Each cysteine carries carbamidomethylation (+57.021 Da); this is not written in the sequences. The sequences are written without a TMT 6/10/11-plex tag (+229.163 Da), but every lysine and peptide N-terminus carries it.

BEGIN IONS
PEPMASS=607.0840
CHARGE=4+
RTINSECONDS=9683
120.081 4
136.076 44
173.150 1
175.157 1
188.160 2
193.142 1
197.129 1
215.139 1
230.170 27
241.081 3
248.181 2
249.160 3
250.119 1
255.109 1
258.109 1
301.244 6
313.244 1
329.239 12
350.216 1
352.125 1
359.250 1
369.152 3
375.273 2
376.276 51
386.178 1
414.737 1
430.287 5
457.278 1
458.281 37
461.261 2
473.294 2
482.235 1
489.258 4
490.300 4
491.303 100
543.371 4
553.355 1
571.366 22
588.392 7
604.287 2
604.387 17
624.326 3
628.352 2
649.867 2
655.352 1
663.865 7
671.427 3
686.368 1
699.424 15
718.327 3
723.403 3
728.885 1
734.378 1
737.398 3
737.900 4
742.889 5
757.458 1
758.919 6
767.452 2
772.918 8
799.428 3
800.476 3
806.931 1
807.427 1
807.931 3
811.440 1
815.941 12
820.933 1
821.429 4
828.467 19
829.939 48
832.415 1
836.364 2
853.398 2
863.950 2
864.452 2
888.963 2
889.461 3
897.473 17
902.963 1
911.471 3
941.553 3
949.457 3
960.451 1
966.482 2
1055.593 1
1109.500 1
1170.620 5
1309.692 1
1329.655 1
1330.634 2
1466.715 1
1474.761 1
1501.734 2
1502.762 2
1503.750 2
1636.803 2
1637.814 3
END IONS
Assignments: y1 +K = 376.276, y2 +D = 491.303, y3 +I = 604.387, y4 +Y = 767.452, y8++ = 628.352, y10++ +ND = 742.889, y11++ +L = 799.428, y12++ +E = 863.950, b1 +V = 329.239, b2 +E = 458.281, b3 +L = 571.366, b4 +Q = 699.424, b5 +E = 828.467, b6 +L = 941.553, b7 +N = 1055.593, b8 +D = 1170.620, b9++ +R = 663.865, b10++ +F = 737.398, b11++ +A = 772.918, b12++ +N = 829.939, b13++ +Y = 911.471, y1-NH3 = 359.250, y2-H2O = 473.294, y10-NH3++ = 734.378, b3-H2O = 553.355, b5-NH3 = 811.440, b9-NH3 = 1309.692, b9-NH3++ = 655.352, b10-NH3++ = 728.885, b12-H2O++ = 820.933, b12-NH3++ = 821.429, b13-NH3++ = 902.963, a1 = 301.244, a2 = 430.287, a3 = 543.371, a4 = 671.427, a5 = 800.476, int(QE) = 258.109, int(NDR) = 386.178, int(RFAN) = 489.258, imm. F = 120.081, imm. Y = 136.076, tag ion = 230.170, b10++ isotope = 737.900, y12++ isotope = 864.452
ID: VELQELNDRFANYIDK
Conf.: secure, 99%
Calculated monoisotopic mass: 2424.3055 Da | Mass error: +0.6 ppm | Intensity explained: 79% | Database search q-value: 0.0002 | Protein match: Vimentin (VIM, P08670) | Position in protein: 105-120 | Observed mass: 2424.307 Da | Residues whose order the peaks leave open: none

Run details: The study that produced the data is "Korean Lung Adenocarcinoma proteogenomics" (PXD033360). Sample source (organism): Homo sapiens. Proteins were digested with trypsin. MS/MS on Q Exactive, fragmentation by HCD.